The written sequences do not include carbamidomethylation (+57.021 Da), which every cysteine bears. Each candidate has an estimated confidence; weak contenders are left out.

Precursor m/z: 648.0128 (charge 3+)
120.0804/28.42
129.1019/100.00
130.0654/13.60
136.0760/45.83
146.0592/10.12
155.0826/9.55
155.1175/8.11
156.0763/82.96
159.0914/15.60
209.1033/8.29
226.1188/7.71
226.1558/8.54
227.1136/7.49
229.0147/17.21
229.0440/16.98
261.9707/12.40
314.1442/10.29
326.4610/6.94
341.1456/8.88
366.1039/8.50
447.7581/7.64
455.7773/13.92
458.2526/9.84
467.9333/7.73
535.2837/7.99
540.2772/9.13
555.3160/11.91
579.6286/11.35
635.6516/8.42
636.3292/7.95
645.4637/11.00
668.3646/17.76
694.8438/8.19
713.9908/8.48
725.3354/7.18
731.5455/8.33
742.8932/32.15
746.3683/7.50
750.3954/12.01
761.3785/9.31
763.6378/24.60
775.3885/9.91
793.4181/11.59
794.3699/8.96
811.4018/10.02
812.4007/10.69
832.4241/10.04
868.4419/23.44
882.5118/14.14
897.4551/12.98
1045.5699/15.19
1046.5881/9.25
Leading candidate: KSELPQDVYTIKALEAH
Conf.: 0.99
PTMs: none
Theoretical neutral mass: 1941.0207 Da
Error: -2.1 ppm
Backbone bonds with an ion: 8 of 16
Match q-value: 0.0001
Protein: Serine/threonine-protein phosphatase 2A 56 kDa regulatory subunit delta isoform (PPP2R5D, Q14738)
Protein positions: 572-588
Residues the ladder does not order: K1-L4, Q6-V8, T10-I11, A13-E15
Identified fragments: 136.0760: imm(Y) | 156.0763: y1 | 209.1033: y2-18 | 226.1188: y4-18^2+ | 227.1136: y2 | 341.1456: int. PQD | 458.2526: b4 | 540.2772: y5 | 555.3160: b5 | 668.3646: y6 | 742.8932: y13^2+ | 882.5118: y8 | 897.4551: b8 | 1045.5699: y9

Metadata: The biological source of the sample is Homo sapiens. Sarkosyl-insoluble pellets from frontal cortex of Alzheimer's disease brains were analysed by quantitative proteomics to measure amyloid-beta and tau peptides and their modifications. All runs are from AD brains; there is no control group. Sample conditions: material: frontal cortex; clinical group: Alzheimer's disease. Proteolysis was carried out with Lys-N. Instrument and fragmentation method: Orbitrap Eclipse, HCD.